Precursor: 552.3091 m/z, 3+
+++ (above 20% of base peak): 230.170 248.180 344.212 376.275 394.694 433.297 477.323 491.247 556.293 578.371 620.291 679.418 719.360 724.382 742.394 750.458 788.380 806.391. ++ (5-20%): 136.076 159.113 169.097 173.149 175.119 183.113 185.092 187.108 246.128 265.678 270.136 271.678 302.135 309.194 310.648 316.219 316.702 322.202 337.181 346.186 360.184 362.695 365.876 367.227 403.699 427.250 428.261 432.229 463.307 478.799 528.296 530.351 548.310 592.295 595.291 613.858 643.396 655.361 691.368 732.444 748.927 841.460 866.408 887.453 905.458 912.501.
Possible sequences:
* [TMT6plex]-NM[Oxidation]EVSVATTTK[TMT6plex] (very high, 99%)
PTMs: a TMT 6/10/11-plex tag on the N-terminus, oxidation on M2 and a TMT 6/10/11-plex tag on K11
Formula: C64[13C]8H125N15[15N]2O24S
Monoisotopic mass: 1653.9013 Da
Precursor error: +2.5 ppm
Share of listed intensity explained: 62%
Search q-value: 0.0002
Order not fixed by the main ion series: none
Assignments: y1 at 376.275; y2 at 477.323; intact tag at 230.170; b3 at 620.291; b5 at 806.391; b5-18 at 788.380; y3 at 578.371; y4 at 679.418; b4 at 719.360; b1 at 344.212; b3-64 at 556.293; b5-64 at 742.394; b2 at 491.247; y5 at 750.458; y5-18 at 732.444; b4-64 at 655.361; internal-VS-28 at 159.113; b6 at 905.458; internal-VS-18 at 169.097; b2-64 at 427.250; a3 at 592.295; internal-VS at 187.108; b6-64 at 841.460; b6-18 at 887.453; b7-64 at 912.501; a4 at 691.368; a1 at 316.219

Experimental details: The sample was prepared from Homo sapiens. Protease used: trypsin. Fragmentation: HCD; instrument: Q Exactive.